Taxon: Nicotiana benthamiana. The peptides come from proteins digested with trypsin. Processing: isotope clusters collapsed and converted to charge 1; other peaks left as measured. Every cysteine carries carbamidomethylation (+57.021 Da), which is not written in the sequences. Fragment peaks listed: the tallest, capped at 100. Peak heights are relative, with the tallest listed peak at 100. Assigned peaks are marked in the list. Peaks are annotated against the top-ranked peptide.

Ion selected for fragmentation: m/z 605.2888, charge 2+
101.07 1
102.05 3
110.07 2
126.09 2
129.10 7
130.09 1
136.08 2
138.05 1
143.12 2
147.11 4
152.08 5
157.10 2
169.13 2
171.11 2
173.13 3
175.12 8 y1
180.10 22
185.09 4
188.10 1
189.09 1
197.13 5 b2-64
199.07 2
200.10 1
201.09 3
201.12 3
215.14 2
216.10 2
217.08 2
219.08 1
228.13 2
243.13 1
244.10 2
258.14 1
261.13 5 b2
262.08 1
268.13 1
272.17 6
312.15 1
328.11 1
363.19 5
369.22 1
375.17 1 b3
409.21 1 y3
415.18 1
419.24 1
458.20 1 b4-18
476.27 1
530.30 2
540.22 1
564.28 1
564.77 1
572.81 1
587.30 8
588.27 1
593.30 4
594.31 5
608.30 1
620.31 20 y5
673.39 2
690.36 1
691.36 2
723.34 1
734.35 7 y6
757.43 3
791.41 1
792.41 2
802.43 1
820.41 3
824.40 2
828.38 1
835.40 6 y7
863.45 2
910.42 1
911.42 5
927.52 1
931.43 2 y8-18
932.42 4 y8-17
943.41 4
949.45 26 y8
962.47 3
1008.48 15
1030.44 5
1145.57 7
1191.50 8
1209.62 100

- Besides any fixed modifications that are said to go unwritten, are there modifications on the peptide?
  Yes, record oxidation on M2.

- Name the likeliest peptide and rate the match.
  LM(ox)NTNPNSFR, probability 99%

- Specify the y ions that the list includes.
  y1, y3, y5, y6, y7 and y8.

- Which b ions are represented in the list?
  b2 and b3.

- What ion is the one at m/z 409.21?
  m/z 409.21 is identified as y3, representing the last 3 residues (SFR), charge 1+.

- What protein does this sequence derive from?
  magnesium chelatase (LOC104240347, A0A1U7Y2M3, Nicotiana sylvestris), residues 1332 to 1341; the same sequence is also encoded elsewhere (other genes: 1).